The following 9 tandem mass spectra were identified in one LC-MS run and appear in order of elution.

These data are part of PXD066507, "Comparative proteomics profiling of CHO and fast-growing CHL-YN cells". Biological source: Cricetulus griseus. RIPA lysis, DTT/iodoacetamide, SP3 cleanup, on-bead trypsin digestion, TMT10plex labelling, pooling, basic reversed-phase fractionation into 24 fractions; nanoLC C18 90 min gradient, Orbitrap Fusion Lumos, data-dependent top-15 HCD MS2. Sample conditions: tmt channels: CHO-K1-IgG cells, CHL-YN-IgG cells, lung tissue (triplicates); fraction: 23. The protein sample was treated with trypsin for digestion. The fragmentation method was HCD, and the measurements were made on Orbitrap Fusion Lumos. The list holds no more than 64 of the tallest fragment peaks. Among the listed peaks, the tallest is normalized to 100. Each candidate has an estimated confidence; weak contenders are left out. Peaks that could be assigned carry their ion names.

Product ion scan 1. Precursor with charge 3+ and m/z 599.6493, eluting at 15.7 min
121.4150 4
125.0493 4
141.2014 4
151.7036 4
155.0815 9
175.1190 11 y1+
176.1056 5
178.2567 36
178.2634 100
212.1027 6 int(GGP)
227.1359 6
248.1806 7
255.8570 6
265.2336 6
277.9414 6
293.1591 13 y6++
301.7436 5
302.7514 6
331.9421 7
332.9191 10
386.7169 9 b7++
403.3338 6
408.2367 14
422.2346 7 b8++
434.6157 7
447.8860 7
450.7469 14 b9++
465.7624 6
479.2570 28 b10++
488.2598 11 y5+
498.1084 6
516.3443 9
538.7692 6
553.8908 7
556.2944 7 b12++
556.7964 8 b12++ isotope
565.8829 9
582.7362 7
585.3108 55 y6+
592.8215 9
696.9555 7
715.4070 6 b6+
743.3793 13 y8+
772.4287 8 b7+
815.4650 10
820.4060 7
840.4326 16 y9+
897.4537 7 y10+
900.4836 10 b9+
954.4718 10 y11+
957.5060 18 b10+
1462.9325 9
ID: [TMT6plex]-RGSGAGGAGGPGTPGGAQR - 0.99
Modifications: a TMT 6/10/11-plex tag on the N-terminus; Calculated mass: 1795.9240 Da; Precursor mass error: +1.1 ppm; Matched intensity: 42%; Specificity: one end was not made by the enzyme; Stretches of unproven order: R1-G6, G15-Q18

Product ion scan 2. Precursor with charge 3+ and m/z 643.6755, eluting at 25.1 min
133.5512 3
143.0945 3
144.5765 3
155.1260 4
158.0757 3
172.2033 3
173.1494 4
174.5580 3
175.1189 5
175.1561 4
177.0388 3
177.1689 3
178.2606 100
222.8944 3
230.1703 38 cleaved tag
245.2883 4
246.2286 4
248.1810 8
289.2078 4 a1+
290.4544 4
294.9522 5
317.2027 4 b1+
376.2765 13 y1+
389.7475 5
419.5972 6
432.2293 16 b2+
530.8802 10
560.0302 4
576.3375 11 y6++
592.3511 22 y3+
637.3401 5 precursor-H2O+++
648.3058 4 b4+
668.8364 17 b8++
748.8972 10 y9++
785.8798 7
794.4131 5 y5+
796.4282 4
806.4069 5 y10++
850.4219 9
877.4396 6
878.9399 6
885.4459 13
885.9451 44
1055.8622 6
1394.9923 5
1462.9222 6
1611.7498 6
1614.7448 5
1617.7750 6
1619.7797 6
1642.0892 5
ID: [TMT6plex]-SDSEEK[TMT6plex]SDSEK[TMT6plex] isolated at M+1 - 0.99
Modifications: a TMT 6/10/11-plex tag on the N-terminus, a TMT 6/10/11-plex tag on K6 and a TMT 6/10/11-plex tag on K11; Calculated mass: 1926.9991 Da; Matched intensity: 32%; Stretches of unproven order: S3-E4, S7-D8, S9-E10

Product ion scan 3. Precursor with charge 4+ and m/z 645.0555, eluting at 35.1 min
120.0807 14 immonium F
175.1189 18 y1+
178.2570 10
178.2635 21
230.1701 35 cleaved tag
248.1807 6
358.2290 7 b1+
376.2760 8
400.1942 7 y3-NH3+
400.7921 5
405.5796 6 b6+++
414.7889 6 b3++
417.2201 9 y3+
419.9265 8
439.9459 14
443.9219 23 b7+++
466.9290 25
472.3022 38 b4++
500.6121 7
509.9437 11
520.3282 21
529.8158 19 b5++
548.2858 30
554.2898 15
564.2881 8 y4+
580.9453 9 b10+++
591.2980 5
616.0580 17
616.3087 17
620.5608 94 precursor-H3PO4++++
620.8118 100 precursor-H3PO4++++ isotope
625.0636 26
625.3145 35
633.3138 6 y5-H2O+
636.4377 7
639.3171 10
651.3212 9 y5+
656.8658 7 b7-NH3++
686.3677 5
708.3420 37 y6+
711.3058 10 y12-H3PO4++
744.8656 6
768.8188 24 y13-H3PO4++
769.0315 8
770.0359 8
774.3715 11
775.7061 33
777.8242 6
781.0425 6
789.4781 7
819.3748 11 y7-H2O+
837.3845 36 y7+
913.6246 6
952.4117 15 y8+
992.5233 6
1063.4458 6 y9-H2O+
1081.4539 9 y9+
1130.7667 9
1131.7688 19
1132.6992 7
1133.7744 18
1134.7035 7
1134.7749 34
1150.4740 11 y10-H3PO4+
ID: [TMT6plex]-QK[TMT6plex]IDDRDS[Phospho]EDEGSFNQR - 0.98
Modifications: a TMT 6/10/11-plex tag on the N-terminus, a TMT 6/10/11-plex tag on K2 and phosphorylation on S8; Calculated mass: 2576.1910 Da; Precursor mass error: +0.7 ppm; Matched intensity: 54%; Stretches of unproven order: K2-I3, N15-Q16

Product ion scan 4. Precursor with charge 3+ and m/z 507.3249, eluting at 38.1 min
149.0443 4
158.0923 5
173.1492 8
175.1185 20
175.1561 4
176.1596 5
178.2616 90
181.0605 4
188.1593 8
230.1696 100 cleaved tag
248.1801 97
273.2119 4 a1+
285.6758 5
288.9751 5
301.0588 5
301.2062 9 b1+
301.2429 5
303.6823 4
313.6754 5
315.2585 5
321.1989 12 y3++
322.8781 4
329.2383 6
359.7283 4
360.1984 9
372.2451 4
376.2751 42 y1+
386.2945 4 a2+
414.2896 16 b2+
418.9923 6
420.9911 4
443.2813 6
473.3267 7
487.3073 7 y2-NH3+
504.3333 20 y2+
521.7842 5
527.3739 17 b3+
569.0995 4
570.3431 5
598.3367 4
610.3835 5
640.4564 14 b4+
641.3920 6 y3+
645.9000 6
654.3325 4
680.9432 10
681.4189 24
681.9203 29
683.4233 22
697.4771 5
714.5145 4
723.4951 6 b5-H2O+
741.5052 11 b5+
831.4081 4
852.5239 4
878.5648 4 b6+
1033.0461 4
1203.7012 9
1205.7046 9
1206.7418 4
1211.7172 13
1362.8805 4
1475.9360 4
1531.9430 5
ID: [TMT6plex]-ALLLTHHQK[TMT6plex] isolated at M+1 - 0.99
Modifications: a TMT 6/10/11-plex tag on the N-terminus and a TMT 6/10/11-plex tag on K9; Calculated mass: 1517.9448 Da; Matched intensity: 35%; Stretches of unproven order: none

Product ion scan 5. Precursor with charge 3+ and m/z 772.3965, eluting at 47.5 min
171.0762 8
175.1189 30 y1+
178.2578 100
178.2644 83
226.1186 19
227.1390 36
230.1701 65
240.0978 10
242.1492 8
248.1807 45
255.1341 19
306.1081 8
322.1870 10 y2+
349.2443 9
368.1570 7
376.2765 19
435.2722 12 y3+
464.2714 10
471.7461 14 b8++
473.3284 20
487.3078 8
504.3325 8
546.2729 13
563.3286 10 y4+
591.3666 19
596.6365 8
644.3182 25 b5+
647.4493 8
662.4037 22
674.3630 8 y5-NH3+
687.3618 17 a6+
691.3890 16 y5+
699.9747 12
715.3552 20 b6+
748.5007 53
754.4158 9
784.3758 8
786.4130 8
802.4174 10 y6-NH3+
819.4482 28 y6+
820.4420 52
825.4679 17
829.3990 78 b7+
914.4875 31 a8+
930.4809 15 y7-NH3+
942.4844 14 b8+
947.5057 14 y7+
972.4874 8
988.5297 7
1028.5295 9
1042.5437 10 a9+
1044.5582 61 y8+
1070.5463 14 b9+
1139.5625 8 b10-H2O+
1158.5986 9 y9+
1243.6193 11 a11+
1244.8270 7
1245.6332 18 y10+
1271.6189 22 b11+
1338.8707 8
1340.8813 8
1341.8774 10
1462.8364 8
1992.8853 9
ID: IRENMANLQSNPQQQQLFR - 0.99
Modifications: none; Calculated mass: 2314.1600 Da; Precursor mass error: +3.3 ppm; Matched intensity: 39%; Stretches of unproven order: I1-M5

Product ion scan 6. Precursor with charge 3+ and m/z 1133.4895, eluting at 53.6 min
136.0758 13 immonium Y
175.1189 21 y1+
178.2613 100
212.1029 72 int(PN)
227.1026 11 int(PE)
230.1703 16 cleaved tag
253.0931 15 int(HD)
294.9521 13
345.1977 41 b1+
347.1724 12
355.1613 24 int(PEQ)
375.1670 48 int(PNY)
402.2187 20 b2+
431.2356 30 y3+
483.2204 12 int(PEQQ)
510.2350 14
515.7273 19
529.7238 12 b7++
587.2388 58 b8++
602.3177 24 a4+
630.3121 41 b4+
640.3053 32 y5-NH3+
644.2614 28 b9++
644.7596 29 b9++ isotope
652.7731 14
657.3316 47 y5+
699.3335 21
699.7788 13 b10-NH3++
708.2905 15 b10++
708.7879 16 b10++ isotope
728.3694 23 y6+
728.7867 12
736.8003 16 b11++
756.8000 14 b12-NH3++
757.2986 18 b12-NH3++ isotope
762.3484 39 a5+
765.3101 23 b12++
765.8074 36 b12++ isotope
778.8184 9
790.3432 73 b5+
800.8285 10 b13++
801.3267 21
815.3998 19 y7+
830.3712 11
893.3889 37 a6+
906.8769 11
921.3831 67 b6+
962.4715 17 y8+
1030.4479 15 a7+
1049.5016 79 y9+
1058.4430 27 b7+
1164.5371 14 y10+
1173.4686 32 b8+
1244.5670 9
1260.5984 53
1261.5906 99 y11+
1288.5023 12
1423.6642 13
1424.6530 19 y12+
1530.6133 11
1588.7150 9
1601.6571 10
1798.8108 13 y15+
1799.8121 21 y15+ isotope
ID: [TMT6plex]-DGPMC[Carbamidomethyl]MHDNQGGAPNYYPN[Deamidated]SFSAPEQQR - 0.85; else [TMT6plex]-DGPMC[Carbamidomethyl]MHDNQGGAPN[Deamidated]YYPNSFSAPEQQR - 0.10
Modifications: a TMT 6/10/11-plex tag on the N-terminus, carbamidomethylation on C5 and deamidation on N19; Calculated mass: 3397.4390 Da; Precursor mass error: +2.3 ppm; Matched intensity: 78%; Stretches of unproven order: P3-M4, P14-Y16, P24-E25

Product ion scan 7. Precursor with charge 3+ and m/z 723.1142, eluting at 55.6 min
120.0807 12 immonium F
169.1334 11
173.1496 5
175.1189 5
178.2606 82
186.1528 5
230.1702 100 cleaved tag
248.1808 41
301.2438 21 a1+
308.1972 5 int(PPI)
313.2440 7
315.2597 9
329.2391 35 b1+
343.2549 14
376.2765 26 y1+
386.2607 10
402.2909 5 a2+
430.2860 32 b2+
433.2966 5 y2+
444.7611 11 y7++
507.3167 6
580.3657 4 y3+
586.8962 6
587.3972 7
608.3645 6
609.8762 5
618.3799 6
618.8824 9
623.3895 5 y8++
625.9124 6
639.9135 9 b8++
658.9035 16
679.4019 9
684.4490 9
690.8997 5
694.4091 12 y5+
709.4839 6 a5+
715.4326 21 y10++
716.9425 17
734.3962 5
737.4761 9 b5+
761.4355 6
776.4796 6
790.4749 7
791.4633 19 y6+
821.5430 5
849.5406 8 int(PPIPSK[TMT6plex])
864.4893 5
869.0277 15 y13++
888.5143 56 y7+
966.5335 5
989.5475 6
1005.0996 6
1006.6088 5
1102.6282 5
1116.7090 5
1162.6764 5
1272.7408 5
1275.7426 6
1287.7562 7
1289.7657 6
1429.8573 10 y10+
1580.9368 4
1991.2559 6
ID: [TMT6plex]-VTPPIPSK[TMT6plex]PPGGFGK[TMT6plex] isolated at M+1 - 0.99
Modifications: a TMT 6/10/11-plex tag on the N-terminus, a TMT 6/10/11-plex tag on K8 and a TMT 6/10/11-plex tag on K15; Calculated mass: 2165.3181 Da; Matched intensity: 51%; Stretches of unproven order: P3-I5, P6-S7

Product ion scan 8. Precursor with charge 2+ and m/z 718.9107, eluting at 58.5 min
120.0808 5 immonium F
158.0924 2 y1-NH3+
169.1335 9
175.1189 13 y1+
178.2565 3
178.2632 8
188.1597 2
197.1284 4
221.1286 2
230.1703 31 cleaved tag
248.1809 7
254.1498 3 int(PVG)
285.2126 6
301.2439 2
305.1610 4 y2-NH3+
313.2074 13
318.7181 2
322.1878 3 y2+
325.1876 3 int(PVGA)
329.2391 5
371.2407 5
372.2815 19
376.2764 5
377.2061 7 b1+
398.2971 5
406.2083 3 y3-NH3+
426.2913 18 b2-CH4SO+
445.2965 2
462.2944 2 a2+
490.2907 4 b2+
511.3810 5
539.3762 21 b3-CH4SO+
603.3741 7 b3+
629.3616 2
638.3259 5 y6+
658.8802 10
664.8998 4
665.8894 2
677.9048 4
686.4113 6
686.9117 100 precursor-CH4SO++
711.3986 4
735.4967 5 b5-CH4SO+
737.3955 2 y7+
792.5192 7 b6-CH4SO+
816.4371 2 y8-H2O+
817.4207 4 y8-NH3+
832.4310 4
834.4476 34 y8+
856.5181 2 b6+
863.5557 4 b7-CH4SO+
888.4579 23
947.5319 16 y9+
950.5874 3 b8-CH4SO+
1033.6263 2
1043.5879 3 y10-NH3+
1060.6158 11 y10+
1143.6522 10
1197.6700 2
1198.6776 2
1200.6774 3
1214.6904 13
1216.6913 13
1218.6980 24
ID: [TMT6plex]-M[Oxidation]ILPVGASTFR - 0.99
Modifications: a TMT 6/10/11-plex tag on the N-terminus and oxidation on M1; Calculated mass: 1435.8060 Da; Precursor mass error: +0.6 ppm; Matched intensity: 58%; Specificity: one end was not made by the enzyme; Stretches of unproven order: A7-T9

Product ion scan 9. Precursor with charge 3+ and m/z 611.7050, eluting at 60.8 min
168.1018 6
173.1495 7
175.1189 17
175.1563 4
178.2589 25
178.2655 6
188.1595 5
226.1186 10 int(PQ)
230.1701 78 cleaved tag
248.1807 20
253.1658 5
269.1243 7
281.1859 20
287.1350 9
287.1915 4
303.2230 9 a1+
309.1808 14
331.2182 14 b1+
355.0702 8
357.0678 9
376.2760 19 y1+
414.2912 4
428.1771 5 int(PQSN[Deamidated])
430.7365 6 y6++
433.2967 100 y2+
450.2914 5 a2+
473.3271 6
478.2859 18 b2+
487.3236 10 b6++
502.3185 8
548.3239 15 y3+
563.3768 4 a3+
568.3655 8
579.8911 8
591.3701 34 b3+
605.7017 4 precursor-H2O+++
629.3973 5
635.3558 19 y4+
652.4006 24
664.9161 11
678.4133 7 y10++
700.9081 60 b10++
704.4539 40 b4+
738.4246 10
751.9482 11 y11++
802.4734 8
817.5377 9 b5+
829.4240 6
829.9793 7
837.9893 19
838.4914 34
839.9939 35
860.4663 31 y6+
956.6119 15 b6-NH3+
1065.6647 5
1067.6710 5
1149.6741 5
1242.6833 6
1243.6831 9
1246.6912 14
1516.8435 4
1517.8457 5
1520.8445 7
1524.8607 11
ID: [TMT6plex]-TFLLLRPQSN[Deamidated]GK[TMT6plex] - 0.99
Modifications: a TMT 6/10/11-plex tag on the N-terminus, deamidation on N10 and a TMT 6/10/11-plex tag on K12; Calculated mass: 1832.0926 Da; Precursor mass error: +0.3 ppm; Matched intensity: 55%; Stretches of unproven order: P7-Q8